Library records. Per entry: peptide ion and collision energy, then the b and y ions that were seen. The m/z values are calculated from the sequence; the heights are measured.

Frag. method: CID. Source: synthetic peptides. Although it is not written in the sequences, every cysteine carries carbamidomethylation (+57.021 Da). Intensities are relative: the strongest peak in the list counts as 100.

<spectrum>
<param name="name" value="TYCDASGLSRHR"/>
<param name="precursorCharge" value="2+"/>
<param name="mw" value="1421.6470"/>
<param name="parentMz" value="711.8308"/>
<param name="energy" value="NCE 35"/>
<mz>265.118 312.178 363.212 406.728 425.149 442.246 499.760 540.176 555.311 556.245 579.775 611.213 624.775 661.307 668.395 698.245 725.417 812.449 868.351 883.486 998.513 1111.484 1248.543</mz>
<y>2 10 1 6 3 100 6 5 5 2 7 3 2 6 4 1 3 2 2 6 1 12 40</y>
<annotation>"b2" "y2" "y6++" "y7++" "b3" "y8++" "y9++" "b4" "y4" "b10++" "y10++" "b5" "b11++" "y11++" "y5" "b6" "y6" "y7" "b8" "y8" "y9" "b10" "b11"</annotation>
</spectrum>

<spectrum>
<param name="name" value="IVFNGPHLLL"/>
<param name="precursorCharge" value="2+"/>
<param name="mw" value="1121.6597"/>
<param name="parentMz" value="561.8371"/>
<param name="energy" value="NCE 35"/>
<mz>213.160 245.186 358.270 360.228 383.206 439.748 455.761 474.271 496.290 505.295 531.293 592.382 649.403 763.446 765.404 878.488 910.515 991.572 1009.583</mz>
<y>26 7 2 7 2 11 24 15 81 14 7 9 16 16 2 11 100 14 4</y>
<annotation>"b2" "y2" "y3" "b3" "b7++" "b8++" "y8++" "b4" "b9++" "y9++" "b5" "y5" "y6" "y7" "b7" "b8" "y8" "b9" "y9"</annotation>
</spectrum>

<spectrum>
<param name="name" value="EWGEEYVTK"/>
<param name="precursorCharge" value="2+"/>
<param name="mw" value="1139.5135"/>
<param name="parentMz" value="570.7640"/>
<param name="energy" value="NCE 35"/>
<mz>248.160 316.129 347.229 413.203 506.243 510.292 631.236 639.335 768.377 825.399 994.415</mz>
<y>43 18 31 4 4 53 1 100 9 66 3</y>
<annotation>"y2" "b2" "y3" "y7++" "y8++" "y4" "b5" "y5" "y6" "y7" "b8"</annotation>
</spectrum>

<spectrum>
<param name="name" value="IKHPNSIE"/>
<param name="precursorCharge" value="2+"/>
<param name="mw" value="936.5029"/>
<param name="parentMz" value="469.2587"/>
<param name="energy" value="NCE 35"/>
<mz>148.060 242.186 261.145 339.190 348.177 348.669 379.245 395.732 412.717 462.219 476.298 559.272 590.341 677.373 696.331 790.457 824.426</mz>
<y>10 25 5 5 6 3 28 100 11 11 1 50 10 8 56 32 7</y>
<annotation>"y1" "b2" "y2" "b6++" "y3" "y6++" "b3" "b7++" "y7++" "y4" "b4" "y5" "b5" "b6" "y6" "b7" "y7"</annotation>
</spectrum>

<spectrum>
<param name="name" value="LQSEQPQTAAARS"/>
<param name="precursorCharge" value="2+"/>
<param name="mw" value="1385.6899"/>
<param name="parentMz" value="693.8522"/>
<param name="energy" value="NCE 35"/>
<mz>242.150 262.151 329.182 333.188 404.225 458.225 465.244 475.262 573.281 576.310 586.283 637.310 641.331 704.369 801.421 811.394 912.442 929.480 983.479 1054.516 1058.522 1125.553 1145.555</mz>
<y>11 3 3 9 17 9 1 12 5 9 21 5 30 2 100 4 7 25 11 9 9 5 45</y>
<annotation>"b2" "y2" "b3" "y3" "y4" "b4" "y9++" "y5" "y11++" "y6" "b5" "y12++" "b12++" "y7" "y8" "b7" "b8" "y9" "b9" "b10" "y10" "b11" "y11"</annotation>
</spectrum>

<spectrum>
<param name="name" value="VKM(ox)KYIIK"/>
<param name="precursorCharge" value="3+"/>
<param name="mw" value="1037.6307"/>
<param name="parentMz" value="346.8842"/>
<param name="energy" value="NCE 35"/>
<mz>147.113 228.171 252.154 260.197 268.676 332.723 333.686 373.281 375.206 390.228 406.241 446.770 470.288 503.301 536.344 666.364</mz>
<y>26 14 23 31 37 9 34 31 6 26 71 63 100 20 23 3</y>
<annotation>"y1" "b2" "b4++" "y2" "y4++" "y5++" "b5++" "y3" "b3" "b6++" "y6++" "b7++" "y7++" "b4" "y4" "b5"</annotation>
</spectrum>

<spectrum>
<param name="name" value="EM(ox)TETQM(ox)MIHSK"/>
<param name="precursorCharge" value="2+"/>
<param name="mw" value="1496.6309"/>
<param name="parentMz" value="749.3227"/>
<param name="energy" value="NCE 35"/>
<mz>234.145 371.204 484.288 611.284 615.328 676.270 684.801 762.364 890.422 991.470 1120.513 1127.442 1221.560 1264.501 1351.533</mz>
<y>25 62 38 25 25 25 100 38 25 75 38 38 62 38 25</y>
<annotation>"y2" "y3" "y4" "y10++" "y5" "b11++" "y11++" "y6" "y7" "y8" "y9" "b9" "y10" "b10" "b11"</annotation>
</spectrum>

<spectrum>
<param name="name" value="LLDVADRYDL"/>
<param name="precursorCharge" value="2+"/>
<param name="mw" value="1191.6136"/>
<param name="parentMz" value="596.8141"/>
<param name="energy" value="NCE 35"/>
<mz>227.175 247.129 341.164 342.202 392.222 410.192 426.217 441.271 473.753 483.730 512.308 531.267 540.272 566.293 627.335 681.320 752.357 783.436 851.426 946.499 966.453 1061.526 1079.537</mz>
<y>17 9 3 31 8 6 2 17 3 4 14 100 5 9 4 37 75 17 22 27 81 17 4</y>
<annotation>"b2" "y2" "y5++" "b3" "b7++" "y3" "y7++" "b4" "b8++" "y8++" "b5" "b9++" "y9++" "y4" "b6" "y5" "y6" "b7" "y7" "b8" "y8" "b9" "y9"</annotation>
</spectrum>

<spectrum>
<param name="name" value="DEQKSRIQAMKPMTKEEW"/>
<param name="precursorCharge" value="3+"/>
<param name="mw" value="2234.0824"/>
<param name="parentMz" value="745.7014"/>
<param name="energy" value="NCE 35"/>
<mz>245.077 373.135 429.227 460.713 463.182 493.257 501.230 524.760 528.775 588.262 590.280 591.277 594.296 625.799 658.343 689.828 692.325 706.869 772.390 823.365 824.421 857.448 867.937 886.961 920.418 931.984 951.482 985.506 996.014 1016.004 1048.513 1056.543 1179.554 1187.584 1250.591 1315.679</mz>
<y>4 6 1 7 4 5 1 5 8 4 8 11 14 2 51 4 16 18 6 14 5 6 26 31 100 23 29 10 11 29 8 10 4 20 4 8</y>
<annotation>"b2" "b3" "b7++" "y7++" "y3" "b8++" "b4" "y8++" "b9++" "b5" "y9++" "y4" "b10++" "y10++" "b11++" "y11++" "y5" "b12++" "b13++" "y6" "y13++" "b7" "y14++" "b15++" "y7" "y15++" "b16++" "b8" "y16++" "b17++" "y8" "b9" "y9" "b10" "y10" "b11"</annotation>
</spectrum>

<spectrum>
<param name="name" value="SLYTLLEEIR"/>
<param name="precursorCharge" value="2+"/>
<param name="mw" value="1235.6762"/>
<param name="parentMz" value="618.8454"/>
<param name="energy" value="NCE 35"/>
<mz>175.119 201.123 288.203 364.187 417.246 465.234 518.787 546.288 578.318 659.372 691.403 772.456 820.445 873.504 949.488 1036.567 1062.572</mz>
<y>2 7 16 11 28 12 57 68 30 100 31 31 14 42 12 43 16</y>
<annotation>"y1" "b2" "y2" "b3" "y3" "b4" "y8++" "y4" "b5" "y5" "b6" "y6" "b7" "y7" "b8" "y8" "b9"</annotation>
</spectrum>

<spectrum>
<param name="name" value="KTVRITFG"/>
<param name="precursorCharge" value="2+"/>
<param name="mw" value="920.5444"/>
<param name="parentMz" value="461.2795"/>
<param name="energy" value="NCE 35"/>
<mz>223.108 350.229 423.763 485.319 593.341 598.404 692.409 699.451 793.457</mz>
<y>18 6 38 3 9 6 35 12 100</y>
<annotation>"y2" "b6++" "b7++" "b4" "y5" "b5" "y6" "b6" "y7"</annotation>
</spectrum>